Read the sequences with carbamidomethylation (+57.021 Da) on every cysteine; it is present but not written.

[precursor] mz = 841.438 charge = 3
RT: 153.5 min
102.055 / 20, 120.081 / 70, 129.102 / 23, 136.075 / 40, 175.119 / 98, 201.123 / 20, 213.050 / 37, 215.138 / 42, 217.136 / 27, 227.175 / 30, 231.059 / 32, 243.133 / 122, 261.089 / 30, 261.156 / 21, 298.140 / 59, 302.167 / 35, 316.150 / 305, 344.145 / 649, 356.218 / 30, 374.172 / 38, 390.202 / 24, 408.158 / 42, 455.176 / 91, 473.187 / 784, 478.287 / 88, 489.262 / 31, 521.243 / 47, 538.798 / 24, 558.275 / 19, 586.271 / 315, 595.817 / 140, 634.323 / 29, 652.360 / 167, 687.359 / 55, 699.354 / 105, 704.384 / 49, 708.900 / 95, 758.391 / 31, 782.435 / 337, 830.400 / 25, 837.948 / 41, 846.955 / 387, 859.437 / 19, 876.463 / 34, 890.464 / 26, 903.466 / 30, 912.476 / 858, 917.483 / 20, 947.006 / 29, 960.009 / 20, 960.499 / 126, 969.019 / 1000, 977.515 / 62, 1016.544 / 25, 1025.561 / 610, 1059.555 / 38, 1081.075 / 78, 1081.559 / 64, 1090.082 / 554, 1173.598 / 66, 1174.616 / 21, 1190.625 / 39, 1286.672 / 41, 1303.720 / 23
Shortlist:
- (+27.99)-SDIEILMEFLLNVTTAPEFRR (85%)
- S(+27.99)DIEILMEFLLNVTTAPEFRR (5%)
The site of the modification is ambiguous.
Mods: formylation on the N-terminus; Formula: C113H180N28O35S; Cleavages seen: 16 of 20; Source protein: Cytochrome b-c1 complex subunit 2, mitochondrial (Uqcrc2, Q9DB77); Residues: 128-148; Observed mass: 2521.292 Da
Peak identities, taking the likeliest candidate: 175.12 -> y1 | 478.29 -> y3 | 704.38 -> y5 | 876.46 -> y7 | 977.52 -> y8 | 489.26 -> y8(2+) | 538.80 -> y9(2+) | 1190.63 -> y10 | 595.82 -> y10(2+) | 1303.72 -> y11 | 652.36 -> y11(2+) | 708.90 -> y12(2+) | 782.44 -> y13(2+) | 846.96 -> y14(2+) | 912.48 -> y15(2+) | 969.02 -> y16(2+) | 1025.56 -> y17(2+) | 1090.08 -> y18(2+) | 231.06 -> b2 | 344.15 -> b3 | 473.19 -> b4 | 586.27 -> b5 | 699.35 -> b6 | 830.40 -> b7 | 687.36 -> y5-NH3 | 758.39 -> y6-NH3 | 859.44 -> y7-NH3 | 1059.56 -> y9-NH3 | 1173.60 -> y10-NH3 | 1286.67 -> y11-NH3 | 837.95 -> y14-H2O(2+) | 903.47 -> y15-H2O(2+) | 960.01 -> y16-H2O(2+) | 1081.08 -> y18-H2O(2+) | 1081.56 -> y18-NH3(2+) | 213.05 -> b2-H2O | 455.18 -> b4-H2O | 316.15 -> a3 | 558.28 -> a5 | 201.12 -> int VT | 215.14 -> int IE-CO | 227.18 -> int IL | 243.13 -> int IE | 261.09 -> int ME | 298.14 -> int APE | 356.22 -> int IEI | 374.17 -> int LME | 390.20 -> int EFL | 408.16 -> int MEF | 521.24 -> int LMEF | 102.06 -> imm E | 120.08 -> imm F

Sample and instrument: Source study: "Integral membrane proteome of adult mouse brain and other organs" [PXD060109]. Origin (species): Mus musculus. Sample details: genotype: wild type; material: heart; extract: integral membrane fraction (carbonate-extracted); time: adult. Proteolysis was carried out with trypsin.